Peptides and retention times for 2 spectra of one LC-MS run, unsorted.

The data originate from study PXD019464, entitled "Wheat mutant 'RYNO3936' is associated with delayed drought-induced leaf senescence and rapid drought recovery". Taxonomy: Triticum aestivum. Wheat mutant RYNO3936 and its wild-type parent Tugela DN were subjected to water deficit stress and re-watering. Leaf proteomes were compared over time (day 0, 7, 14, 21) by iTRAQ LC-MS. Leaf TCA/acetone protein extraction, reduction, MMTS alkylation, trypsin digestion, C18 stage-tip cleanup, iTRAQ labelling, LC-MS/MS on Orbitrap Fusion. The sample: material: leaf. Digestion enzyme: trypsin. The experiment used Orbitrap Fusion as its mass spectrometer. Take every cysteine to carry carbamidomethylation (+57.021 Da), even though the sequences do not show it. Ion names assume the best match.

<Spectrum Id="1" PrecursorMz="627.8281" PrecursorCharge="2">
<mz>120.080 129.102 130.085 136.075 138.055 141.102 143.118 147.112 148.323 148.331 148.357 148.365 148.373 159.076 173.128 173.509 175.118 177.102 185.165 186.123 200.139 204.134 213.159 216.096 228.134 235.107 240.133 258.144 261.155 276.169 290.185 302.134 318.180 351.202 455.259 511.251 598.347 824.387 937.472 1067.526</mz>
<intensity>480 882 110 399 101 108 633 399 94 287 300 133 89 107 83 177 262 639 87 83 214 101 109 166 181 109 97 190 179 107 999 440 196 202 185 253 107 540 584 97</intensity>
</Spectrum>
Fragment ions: y1 +K at 147.112, y2 +G at 204.134, y3 +G at 261.155, y5 +SY at 511.251, y8 +GQQ at 824.387, y9 +L at 937.472, b3 +GFL at 318.180, y1-H2O at 129.102, y1-NH3 at 130.085, y2-H2O at 186.123, a2 at 177.102, a3 at 290.185, int. QS at 216.096, imm. F at 120.080, imm. Y at 136.075
Top candidate: GFLLGQQSYGGK 99%
Eluted at 71.7 min

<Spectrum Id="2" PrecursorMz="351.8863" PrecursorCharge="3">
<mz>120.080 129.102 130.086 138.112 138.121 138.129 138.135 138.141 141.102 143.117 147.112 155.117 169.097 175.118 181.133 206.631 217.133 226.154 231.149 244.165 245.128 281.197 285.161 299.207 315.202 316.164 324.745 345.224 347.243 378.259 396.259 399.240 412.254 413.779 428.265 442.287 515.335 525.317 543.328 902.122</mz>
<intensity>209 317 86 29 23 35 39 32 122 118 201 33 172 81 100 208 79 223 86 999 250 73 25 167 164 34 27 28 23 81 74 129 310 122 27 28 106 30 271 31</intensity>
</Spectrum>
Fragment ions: y1 +K at 147.112, y2 +P at 244.165, y3 +A at 315.202, y4 +P at 412.254, y4++ at 206.631, b3 +KVA at 299.207, b4 +P at 396.259, b5 +F at 543.328, y1-H2O at 129.102, y1-NH3 at 130.086, y2-H2O at 226.154, b3-H2O at 281.197, b3-H2O++ at 141.102, b5-H2O at 525.317, a5 at 515.335, int. AP at 169.097, int. PF-CO at 217.133, int. PF at 245.128, int. APF at 316.164, imm. F at 120.080
Top candidate: KVAPFVPAPK 99%
Eluted at 58.7 min